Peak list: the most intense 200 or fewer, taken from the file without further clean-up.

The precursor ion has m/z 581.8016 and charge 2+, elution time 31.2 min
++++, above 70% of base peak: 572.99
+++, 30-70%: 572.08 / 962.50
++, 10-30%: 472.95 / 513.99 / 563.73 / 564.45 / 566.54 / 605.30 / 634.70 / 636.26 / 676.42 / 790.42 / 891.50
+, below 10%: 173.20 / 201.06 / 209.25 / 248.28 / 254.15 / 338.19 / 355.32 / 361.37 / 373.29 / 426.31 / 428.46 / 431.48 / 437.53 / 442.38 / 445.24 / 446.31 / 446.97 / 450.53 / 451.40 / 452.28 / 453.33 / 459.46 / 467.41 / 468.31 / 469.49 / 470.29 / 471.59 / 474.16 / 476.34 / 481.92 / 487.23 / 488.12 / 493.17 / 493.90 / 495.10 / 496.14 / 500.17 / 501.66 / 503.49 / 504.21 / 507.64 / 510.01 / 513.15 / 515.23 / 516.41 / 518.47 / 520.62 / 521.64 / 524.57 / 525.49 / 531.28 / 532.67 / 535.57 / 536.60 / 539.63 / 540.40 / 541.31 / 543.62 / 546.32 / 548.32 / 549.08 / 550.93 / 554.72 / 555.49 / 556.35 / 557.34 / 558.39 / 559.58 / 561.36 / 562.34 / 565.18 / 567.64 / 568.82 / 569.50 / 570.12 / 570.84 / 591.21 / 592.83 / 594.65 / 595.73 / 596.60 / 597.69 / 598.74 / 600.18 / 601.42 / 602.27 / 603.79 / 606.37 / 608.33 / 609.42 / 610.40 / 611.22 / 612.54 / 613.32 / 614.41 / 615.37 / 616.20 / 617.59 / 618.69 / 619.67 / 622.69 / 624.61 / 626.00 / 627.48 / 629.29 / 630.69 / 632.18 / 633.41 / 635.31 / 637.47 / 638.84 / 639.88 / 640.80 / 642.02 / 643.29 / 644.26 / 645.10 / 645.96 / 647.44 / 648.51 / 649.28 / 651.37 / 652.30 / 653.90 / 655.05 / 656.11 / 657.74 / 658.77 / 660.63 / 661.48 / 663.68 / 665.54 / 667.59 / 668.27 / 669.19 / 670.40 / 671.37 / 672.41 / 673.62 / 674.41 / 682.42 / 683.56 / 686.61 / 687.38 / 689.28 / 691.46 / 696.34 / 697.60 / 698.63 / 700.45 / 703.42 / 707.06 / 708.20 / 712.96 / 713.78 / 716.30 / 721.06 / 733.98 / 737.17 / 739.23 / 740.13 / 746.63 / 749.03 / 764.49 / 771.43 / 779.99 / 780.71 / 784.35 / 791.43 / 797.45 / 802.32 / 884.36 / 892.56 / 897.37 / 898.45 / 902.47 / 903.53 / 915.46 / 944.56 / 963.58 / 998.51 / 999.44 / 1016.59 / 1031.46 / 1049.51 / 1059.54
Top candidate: LSATNAEDLTK
Probability: 0.99
Modifications: none
Formula: C48H83N13O20
Share of listed intensity explained: 39%
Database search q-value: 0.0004
Order taken from the database: T10-K11
Explained peaks: y2 (248.28) | y4 (476.34) | y5 (605.30) | y6 (676.42) | y7 (790.42) | y8 (891.50) | y9 (962.50) | y9 2+ (481.92) | y10 (1049.51) | b2 (201.06) | b4 (373.29) | b5 (487.23) | b6 (558.39) | b7 (687.38) | b8 (802.32) | b9 (915.46) | y9-H2O 2+ (472.95) | b3-H2O (254.15) | b6-NH3 (541.31) | b8-H2O (784.35) | b9-NH3 (898.45) | b10-H2O (998.51) | precursor-H2O 2+ (572.99) | b5 13C (488.12) | y5 13C (606.37) | y7 13C (791.43) | y8 13C (892.56) | y9 13C (963.58)

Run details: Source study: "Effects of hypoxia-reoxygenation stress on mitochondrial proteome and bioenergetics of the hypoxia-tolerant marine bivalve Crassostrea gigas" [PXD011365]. The sample was obtained from Magallana gigas. The sample: material: gill mitochondria. Digestion: trypsin. For these spectra the fragmentation method was CID. Fragment tolerance: 0.5 m/z.